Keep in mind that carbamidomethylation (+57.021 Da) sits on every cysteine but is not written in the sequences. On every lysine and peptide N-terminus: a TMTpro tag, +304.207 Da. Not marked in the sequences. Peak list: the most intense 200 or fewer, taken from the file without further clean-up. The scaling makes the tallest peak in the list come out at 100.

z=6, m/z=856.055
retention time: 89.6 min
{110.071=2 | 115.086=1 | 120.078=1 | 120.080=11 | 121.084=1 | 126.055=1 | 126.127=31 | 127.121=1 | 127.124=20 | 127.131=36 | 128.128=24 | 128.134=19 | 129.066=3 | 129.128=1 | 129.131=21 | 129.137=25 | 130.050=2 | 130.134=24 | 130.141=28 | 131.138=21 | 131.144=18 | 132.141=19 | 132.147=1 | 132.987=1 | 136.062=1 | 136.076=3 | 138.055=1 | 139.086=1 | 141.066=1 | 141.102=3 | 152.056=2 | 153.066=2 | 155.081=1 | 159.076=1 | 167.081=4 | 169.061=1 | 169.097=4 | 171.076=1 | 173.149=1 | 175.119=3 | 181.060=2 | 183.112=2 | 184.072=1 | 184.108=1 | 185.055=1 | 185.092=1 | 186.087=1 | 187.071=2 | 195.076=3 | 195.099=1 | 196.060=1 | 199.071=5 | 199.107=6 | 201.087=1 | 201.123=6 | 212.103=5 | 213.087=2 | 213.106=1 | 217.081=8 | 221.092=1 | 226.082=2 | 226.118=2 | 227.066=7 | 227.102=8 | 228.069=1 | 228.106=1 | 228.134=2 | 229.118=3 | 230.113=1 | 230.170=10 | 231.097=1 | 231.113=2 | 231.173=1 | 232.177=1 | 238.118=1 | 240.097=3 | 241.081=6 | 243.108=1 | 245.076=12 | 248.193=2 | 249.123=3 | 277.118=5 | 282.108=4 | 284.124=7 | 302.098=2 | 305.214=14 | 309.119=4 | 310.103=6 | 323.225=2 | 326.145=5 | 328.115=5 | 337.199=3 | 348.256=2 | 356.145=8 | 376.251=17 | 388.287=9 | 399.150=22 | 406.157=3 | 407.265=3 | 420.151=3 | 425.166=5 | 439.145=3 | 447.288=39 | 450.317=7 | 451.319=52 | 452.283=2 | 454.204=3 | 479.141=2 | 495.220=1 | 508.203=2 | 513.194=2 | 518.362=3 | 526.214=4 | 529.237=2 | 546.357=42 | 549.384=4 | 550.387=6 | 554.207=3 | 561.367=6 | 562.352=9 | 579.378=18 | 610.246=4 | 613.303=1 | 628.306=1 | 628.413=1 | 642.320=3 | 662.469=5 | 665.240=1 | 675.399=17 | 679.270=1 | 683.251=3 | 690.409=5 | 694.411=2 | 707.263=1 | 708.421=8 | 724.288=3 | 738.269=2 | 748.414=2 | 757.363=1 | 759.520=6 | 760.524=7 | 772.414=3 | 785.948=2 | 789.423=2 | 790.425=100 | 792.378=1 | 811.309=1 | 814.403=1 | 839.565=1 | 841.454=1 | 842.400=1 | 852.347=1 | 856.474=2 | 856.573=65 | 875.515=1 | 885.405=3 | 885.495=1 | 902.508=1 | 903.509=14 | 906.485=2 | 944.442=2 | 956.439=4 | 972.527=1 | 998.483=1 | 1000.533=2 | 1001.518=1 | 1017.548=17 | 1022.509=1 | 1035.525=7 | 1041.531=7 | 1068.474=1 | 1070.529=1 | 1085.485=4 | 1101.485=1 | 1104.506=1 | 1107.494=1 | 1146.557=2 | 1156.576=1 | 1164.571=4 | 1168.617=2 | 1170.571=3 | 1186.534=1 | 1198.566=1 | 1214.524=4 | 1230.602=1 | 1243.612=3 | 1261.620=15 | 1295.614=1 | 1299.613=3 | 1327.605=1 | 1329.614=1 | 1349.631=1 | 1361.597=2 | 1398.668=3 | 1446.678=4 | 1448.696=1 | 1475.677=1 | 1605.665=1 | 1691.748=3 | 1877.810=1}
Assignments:
- 120.080: Imm-F
- 121.084: Imm-F iso1
- 126.127: reporter
- 127.121: reporter
- 127.124: reporter
- 127.131: reporter
- 128.128: reporter
- 128.134: reporter
- 129.128: reporter
- 129.131: reporter
- 129.137: reporter
- 130.134: reporter
- 130.141: reporter
- 131.138: reporter
- 131.144: reporter
- 132.141: reporter
- 132.147: reporter
- 141.102: internal PA-CO
- 159.076: internal AD-CO
- 169.097: internal PA
- 184.108: internal NP-CO
- 185.092: internal DP-CO
- 186.087: internal QG
- 187.071: internal AD
- 199.107: internal PE-CO
- 201.087: internal EA
- 201.123: internal VE-CO
- 212.103: internal NP
- 213.087: internal DP
- 213.106: internal NP iso1
- 217.081: internal ED-CO
- 227.066: internal ED-H2O
- 227.102: internal PE
- 228.069: internal ED-H2O iso1
- 228.106: internal PE iso1
- 228.134: internal IN
- 229.118: internal VE
- 243.108: internal NQ
- 245.076: internal ED
- 249.123: internal EF-CO
- 277.118: internal EF
- 284.124: internal PAD
- 302.098: internal ADD
- 305.214: intact tag
- 326.145: internal PNN
- 328.115: internal DDP
- 348.256: a1+
- 356.145: internal PEE
- 376.251: b1+
- 399.150: internal PADD
- 406.157: internal EFE
- 447.288: b2+
- 451.319: y1+
- 454.204: internal PNNQ
- 518.362: a3+
- 529.237: internal REEN
- 546.357: b3+
- 561.367: y2-H2O+
- 562.352: y2-NH3+
- 579.378: y2+
- 610.246: internal PADDPN
- 675.399: b4+
- 690.409: y3-H2O+
- 708.421: y3+
- 772.414: b5-H2O+
- 790.425: b5+
- 875.515: a6+
- 885.495: b6-H2O+
- 903.509: b6+
- 906.485: y5-H3PO4+
- 1000.533: b7-NH3+
- 1017.548: b7+
- 1035.525: y6-H3PO4+
- 1164.571: y7-H3PO4+
- 1168.617: b9-NH3+
- 1261.620: y8-H3PO4+
- 1398.668: b11-NH3+
Possible identities:
#1 AAVEDINPADDPNNQGEDEFEEAEQVREENLPEES[Phospho]EEQK - 90%
Modified residues: phosphorylation on S35 | Calculated monoisotopic mass: 5130.2872 Da | Intensity explained: 71% | Bonds covered: 10 of 38 | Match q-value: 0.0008 | Measured neutral mass: 5130.286 Da

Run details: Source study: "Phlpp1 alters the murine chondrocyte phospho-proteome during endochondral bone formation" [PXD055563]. The sample material stems from Mus musculus. Sample conditions: material: chondrocytes; extract: phosphopeptide enriched (Fe-NTA); fraction: 12. Protease for the digest: trypsin. Mass spectrometer used: Orbitrap Fusion Lumos.